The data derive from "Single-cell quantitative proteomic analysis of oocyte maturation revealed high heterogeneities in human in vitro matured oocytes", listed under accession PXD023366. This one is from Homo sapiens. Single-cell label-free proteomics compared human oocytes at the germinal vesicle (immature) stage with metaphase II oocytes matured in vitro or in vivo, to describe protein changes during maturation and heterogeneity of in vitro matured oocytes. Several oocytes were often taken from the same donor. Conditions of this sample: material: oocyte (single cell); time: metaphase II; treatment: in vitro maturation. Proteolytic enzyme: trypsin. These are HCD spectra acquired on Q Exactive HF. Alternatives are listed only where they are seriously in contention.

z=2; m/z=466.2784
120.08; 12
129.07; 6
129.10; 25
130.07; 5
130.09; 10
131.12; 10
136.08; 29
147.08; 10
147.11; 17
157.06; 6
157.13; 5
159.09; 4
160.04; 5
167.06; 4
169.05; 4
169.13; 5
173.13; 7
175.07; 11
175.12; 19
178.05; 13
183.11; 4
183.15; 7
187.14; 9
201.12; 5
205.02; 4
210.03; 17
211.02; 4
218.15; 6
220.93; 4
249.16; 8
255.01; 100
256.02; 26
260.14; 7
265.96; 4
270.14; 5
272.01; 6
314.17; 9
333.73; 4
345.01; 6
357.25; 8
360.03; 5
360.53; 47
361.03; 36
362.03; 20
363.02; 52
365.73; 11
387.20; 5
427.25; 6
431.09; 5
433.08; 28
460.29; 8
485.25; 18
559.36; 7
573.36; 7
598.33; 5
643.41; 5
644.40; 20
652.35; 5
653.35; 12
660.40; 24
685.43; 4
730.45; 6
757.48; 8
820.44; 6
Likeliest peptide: SSLAELIAK, probability 90%
Molecular formula: C41H74N10O14; Error: +3.9 ppm; Bond coverage: 5 of 8; Protein: NACHT, LRR and PYD domains-containing protein 11 (NLRP11, P59045); Residues: 197-205; Taxon: Homo sapiens; Precursor neutral mass: 930.542 Da; Peptide ends: one end was not made by the enzyme; Stretches of unproven order: E5-I7
Marked peaks: {"y1": 147.11, "y2": 218.15, "y5": 573.36, "y6": 644.40, "y7": 757.48, "b2": 175.07, "y1-H2O": 129.10, "y1-NH3": 130.09, "y2-NH3": 201.12, "b2-H2O": 157.06, "b3-H2O": 270.14, "a2": 147.08}